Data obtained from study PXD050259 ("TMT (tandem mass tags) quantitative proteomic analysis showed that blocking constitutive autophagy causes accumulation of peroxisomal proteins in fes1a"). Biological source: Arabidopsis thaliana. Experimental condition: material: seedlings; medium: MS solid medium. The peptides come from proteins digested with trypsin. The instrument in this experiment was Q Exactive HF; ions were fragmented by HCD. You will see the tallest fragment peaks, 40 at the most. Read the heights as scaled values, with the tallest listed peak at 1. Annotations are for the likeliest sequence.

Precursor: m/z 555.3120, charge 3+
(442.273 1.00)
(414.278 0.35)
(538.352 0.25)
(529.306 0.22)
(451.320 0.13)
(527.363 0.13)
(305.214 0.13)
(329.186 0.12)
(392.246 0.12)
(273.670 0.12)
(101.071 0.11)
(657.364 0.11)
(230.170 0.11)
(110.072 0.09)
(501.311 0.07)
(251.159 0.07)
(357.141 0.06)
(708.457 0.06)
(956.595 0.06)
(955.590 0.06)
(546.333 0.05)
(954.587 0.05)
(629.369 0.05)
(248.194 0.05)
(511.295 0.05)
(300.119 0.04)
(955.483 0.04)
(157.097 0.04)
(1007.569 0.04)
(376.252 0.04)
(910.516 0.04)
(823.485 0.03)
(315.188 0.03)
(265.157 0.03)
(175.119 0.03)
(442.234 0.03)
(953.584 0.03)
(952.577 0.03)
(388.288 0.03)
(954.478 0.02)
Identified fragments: Q immonium = 101.071, H immonium = 110.072, b2 2+ = 265.157, internal-PSD = 300.119, cleaved tag = 305.214, b3 2+ = 329.186, internal-PSDG = 357.141, b1 = 392.246, y1 = 451.320, a2 = 501.311, b2-H2O = 511.295, b2 = 529.306, y2 = 538.352, a3 = 629.369, b3 = 657.364, y4 = 708.457, y5 = 823.485, y6 = 910.516, y7 = 1007.569
Potential peptides:
1. (tmtpro)-SHQPSDGISK(tmtpro) (confidence 99%)
Mass error: -2.7 ppm
Explained intensity: 42%
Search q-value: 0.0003
Precursor neutral mass: 1662.914 Da